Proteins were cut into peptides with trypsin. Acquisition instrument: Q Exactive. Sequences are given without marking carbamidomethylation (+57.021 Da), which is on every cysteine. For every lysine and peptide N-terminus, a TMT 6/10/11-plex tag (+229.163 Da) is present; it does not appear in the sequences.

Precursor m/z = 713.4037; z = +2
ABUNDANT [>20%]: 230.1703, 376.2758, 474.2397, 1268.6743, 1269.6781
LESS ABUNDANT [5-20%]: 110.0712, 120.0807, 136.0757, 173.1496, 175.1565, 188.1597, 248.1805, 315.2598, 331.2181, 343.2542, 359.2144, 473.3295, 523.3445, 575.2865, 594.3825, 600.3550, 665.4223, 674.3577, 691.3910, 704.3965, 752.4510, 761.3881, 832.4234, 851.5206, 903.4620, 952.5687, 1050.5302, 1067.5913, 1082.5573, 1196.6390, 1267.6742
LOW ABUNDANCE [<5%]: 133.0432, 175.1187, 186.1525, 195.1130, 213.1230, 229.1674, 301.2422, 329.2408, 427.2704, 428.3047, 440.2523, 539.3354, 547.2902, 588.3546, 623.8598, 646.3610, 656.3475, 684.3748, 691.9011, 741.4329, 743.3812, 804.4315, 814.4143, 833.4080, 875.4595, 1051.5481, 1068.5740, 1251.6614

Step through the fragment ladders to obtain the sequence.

Taking the precursor at m/z 713.4037 with its charge of 2+, we get a neutral mass of 1424.793 Da.

y ions, from the C-terminus, starting at water plus a proton (19.018):
y1 376.2758: +357.2580 = K(+229.16)
y2 523.3445: +147.0687 = F
y3 594.3825: +71.0380 = A
y4 665.4223: +71.0398 = A
y5 752.4510: +87.0287 = S
y6 851.5206: +99.0696 = V
y7 952.5687: +101.0481 = T
y8 1067.5913: +115.0226 = D
MH+ minus the last y ion: 358.21 = E with the terminal +229.16

Start at 1.007 (a proton) and follow the b series from the N-terminus:
b1 359.2144: +358.2071 = E with the terminal +229.16
b2 474.2397: +115.0253 = D
b3 575.2865: +101.0468 = T
b4 674.3577: +99.0712 = V
b5 761.3881: +87.0304 = S
b6 832.4234: +71.0353 = A
b7 903.4620: +71.0386 = A
b8 1050.5302: +147.0682 = F
What is left from the last b ion to MH+ less water: 357.26 = K(+229.16)

The sequence assigned to this spectrum is EDTVSAAFK, and its computed mass is 1424.792 Da.

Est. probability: 99%
Peak labels: 120.0807 -> F immonium | 230.1703 -> tag ion | 331.2181 -> a1 | 359.2144 -> b1 | 376.2758 -> y1 | 474.2397 -> b2 | 523.3445 -> y2 | 547.2902 -> a3 | 575.2865 -> b3 | 594.3825 -> y3 | 646.3610 -> a4 | 656.3475 -> b4-H2O | 665.4223 -> y4 | 674.3577 -> b4 | 704.3965 -> prec-H2O 2+ | 743.3812 -> b5-H2O | 752.4510 -> y5 | 761.3881 -> b5 | 804.4315 -> a6 | 814.4143 -> b6-H2O | 832.4234 -> b6 | 851.5206 -> y6 | 903.4620 -> b7 | 952.5687 -> y7 | 1050.5302 -> b8 | 1067.5913 -> y8